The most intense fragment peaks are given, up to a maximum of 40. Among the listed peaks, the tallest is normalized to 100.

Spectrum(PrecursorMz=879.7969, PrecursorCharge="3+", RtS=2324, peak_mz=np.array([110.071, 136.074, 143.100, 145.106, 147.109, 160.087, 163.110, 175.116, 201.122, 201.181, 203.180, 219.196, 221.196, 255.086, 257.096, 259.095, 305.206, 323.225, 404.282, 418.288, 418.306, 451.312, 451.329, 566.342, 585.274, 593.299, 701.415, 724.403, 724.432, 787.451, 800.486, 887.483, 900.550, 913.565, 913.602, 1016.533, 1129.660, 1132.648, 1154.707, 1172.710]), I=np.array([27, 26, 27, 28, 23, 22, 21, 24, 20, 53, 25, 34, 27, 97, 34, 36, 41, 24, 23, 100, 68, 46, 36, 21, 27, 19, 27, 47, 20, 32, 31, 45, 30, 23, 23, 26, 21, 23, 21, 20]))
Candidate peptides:
1) [iTRAQ8plex]-LPGEVISEEYSLEYGTDK[iTRAQ8plex] | 0.99
Modified residues: an iTRAQ 8-plex tag on the N-terminus and an iTRAQ 8-plex tag on K18 | Monoisotopic mass: 2636.3683 Da | Precursor error: +0.2 ppm | Bond coverage: 9 of 17 | Observed mass: 2636.369 Da | Residues whose order the peaks leave open: L1-E4, S7-E8, E9-L12, G15-T16
Assignments:
  136.074 imm Y
  451.312 y(1)
  566.342 y(2)
  701.415 b(4)
  724.403 y(4)
  800.486 b(5)
  887.483 y(5)
  913.565 b(6)
  1016.533 y(6)
  1129.660 b(8)

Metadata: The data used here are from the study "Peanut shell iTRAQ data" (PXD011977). The sample was obtained from Arachis hypogaea. Sample conditions: run type: fraction series; material: shell; extract: high-pH reversed-phase peptide fraction; itraq channels: mixed treatment conditions. Protease: trypsin. These spectra were measured on TripleTOF 5600.